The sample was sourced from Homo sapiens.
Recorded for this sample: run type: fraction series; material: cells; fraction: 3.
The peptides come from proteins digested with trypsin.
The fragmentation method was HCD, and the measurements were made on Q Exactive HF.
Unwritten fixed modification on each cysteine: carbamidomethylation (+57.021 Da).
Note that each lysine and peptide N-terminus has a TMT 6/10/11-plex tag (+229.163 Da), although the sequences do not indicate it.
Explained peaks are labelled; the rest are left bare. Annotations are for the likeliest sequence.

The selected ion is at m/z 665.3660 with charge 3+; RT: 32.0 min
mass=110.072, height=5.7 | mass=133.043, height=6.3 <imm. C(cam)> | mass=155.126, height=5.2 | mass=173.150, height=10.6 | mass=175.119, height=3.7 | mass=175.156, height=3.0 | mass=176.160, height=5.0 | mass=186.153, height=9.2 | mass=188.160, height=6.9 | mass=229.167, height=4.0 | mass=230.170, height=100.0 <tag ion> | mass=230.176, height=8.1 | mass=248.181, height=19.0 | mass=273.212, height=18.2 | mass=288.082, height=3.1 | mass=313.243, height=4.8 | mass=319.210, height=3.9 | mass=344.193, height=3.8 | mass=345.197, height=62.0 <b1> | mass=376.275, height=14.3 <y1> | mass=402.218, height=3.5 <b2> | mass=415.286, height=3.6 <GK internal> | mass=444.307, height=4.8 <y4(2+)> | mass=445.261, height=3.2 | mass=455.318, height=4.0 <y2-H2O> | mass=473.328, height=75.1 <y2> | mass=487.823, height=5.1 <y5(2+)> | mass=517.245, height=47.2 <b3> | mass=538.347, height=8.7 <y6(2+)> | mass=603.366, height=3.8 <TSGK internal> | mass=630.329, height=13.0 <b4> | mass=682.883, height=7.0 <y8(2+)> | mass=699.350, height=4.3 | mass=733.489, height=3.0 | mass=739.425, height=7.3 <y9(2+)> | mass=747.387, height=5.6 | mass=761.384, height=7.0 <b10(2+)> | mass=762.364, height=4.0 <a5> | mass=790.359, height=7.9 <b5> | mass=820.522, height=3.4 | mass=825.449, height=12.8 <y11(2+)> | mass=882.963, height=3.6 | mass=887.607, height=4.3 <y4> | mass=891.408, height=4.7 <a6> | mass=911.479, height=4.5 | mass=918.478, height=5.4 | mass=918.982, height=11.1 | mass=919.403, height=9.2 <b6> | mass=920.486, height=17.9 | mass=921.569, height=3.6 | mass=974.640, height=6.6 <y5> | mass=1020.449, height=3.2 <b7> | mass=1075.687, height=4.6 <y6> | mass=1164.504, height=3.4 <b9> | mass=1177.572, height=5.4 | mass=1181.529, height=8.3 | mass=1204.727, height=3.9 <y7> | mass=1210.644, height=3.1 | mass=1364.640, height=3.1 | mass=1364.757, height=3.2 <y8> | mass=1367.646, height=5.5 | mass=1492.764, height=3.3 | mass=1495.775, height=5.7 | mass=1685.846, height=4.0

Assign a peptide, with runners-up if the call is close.
N(+0.98)GDICETSGKPK (almost certain)

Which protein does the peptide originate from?
Survival motor neuron protein (SMN1, Q16637), residues 56 to 67.

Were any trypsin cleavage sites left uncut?
Zero.